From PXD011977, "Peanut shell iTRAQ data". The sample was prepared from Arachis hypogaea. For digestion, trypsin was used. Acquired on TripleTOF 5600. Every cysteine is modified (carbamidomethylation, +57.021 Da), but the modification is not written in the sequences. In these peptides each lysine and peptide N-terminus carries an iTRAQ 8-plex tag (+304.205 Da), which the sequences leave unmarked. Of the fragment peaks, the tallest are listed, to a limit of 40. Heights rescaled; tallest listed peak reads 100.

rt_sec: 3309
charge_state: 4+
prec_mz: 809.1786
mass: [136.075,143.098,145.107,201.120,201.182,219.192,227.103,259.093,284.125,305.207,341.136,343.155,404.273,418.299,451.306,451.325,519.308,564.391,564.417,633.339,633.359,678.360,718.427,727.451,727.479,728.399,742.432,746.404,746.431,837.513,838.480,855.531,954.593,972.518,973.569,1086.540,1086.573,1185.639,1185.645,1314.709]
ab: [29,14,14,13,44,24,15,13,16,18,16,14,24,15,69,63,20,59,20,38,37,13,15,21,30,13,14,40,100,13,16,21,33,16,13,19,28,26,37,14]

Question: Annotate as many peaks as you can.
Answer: 451.33 is y1, 564.39 is y2, 727.48 is y3, 855.53 is y4, 954.59 is y5, 404.27 is b1, 519.31 is b2, 633.36 is b3, 746.43 is b4, 972.52 is b6, 1086.57 is b7, 1185.64 is b8, 1314.71 is b9, 837.51 is y4-H2O, 227.10 is int(PE), 136.08 is imm. Y

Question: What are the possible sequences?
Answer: VDNLPENVEATTDVTYDVVQYLK
Reliability: 0.99